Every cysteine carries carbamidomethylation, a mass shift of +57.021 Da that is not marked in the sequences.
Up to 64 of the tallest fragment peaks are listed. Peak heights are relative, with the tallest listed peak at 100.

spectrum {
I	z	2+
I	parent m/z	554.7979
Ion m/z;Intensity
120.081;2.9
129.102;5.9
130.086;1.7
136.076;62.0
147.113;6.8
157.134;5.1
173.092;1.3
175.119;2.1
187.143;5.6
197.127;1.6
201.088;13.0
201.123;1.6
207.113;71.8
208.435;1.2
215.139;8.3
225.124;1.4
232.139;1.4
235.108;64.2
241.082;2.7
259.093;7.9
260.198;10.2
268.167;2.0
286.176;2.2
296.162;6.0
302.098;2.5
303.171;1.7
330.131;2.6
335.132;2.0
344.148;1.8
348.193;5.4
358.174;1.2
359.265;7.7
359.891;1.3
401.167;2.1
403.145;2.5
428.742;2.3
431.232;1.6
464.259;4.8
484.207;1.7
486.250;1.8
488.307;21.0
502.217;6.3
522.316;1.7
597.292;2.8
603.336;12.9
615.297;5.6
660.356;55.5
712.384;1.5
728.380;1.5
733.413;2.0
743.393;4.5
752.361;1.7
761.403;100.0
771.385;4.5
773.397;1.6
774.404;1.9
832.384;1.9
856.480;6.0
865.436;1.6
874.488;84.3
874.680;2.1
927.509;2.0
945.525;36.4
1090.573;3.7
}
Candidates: {"YALTGN(deam)EVLK": "very high, 99%"}
Modifications: deamidation on N6 | Molecular formula: C50H81N11O17 | Calculated monoisotopic mass: 1107.5812 Da | Error: +0.1 ppm | Intensity explained: 86% | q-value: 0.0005 | Precursor neutral mass: 1107.581 Da
Peak identities: y1-H2O 129.102, y1-NH3 130.086, imm(Y) 136.076, y1 147.113, int LT-CO 187.143, int LT-H2O 197.127, a2 207.113, int LT 215.139, b2 235.108, y2 260.198, int ALT-H2O 268.167, int ALT 286.176, int GN(deam)E 302.098, int N(deam)EV 344.148, b3 348.193, y3 359.265, int GN(deam)EV 401.167, int TGN(deam)E 403.145, y8-H2O 2+ 428.742, b4-H2O 431.232, y9-H2O 2+ 464.259, y4 488.307, y5 603.336, y6 660.356, y7-H2O 743.393, y7 761.403, y8-H2O 856.480, y8 874.488, y9-H2O 927.509, y9 945.525

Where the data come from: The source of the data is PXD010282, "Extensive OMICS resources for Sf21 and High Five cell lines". Organisms in this study: Spodoptera frugiperda and Trichoplusia ni. Conditions of this sample: strain: High Five; material: cells; extract: tryptic peptides, high pH reversed-phase prefractionated; method: MaxQuant Andromeda peak list, HCD FTMS. Protein digestion was performed with trypsin. Peaks come from MaxQuant's processed lists, in which most multiply charged fragments are given as 1+.